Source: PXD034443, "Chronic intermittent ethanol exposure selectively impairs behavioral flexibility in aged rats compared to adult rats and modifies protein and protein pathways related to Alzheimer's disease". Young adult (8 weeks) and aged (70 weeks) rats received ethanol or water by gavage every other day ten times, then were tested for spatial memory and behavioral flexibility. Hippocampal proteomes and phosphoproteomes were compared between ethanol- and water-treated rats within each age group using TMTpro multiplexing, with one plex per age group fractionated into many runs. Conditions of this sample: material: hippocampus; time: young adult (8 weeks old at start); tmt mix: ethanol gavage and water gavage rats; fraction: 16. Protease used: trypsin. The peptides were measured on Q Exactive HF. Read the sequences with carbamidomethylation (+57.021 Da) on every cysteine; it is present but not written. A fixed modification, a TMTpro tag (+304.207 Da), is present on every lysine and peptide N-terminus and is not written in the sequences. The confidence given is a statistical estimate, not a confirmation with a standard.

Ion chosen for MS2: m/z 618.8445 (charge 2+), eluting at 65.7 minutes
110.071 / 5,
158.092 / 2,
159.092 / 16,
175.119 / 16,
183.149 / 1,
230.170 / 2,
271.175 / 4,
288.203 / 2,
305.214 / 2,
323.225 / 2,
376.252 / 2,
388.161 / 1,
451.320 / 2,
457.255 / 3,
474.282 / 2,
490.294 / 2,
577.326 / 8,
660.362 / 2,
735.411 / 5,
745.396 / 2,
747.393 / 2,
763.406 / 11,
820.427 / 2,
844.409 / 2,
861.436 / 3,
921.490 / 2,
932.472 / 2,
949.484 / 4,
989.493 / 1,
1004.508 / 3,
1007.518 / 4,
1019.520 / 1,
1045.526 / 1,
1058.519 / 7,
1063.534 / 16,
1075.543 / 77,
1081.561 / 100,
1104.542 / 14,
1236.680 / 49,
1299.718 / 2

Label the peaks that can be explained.
175.119,y1 +R
288.203,y2 +L
474.282,y3 +W
660.362,y4 +W
747.393,y5 +S
861.436,y6 +N
376.252,b1 +A
490.294,b2 +N
577.326,b3 +S
763.406,b4 +W
949.484,b5 +W
158.092,y1-NH3
271.175,y2-NH3
457.255,y3-NH3
844.409,y6-NH3
745.396,b4-H2O
735.411,a4
921.490,a5
1236.680,p
388.161,internal-NSW
159.092,imm. W
305.214,cleaved tag

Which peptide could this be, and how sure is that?
ANSWWLR, 99%

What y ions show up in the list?
y1, y2, y3, y4, y5 and y6.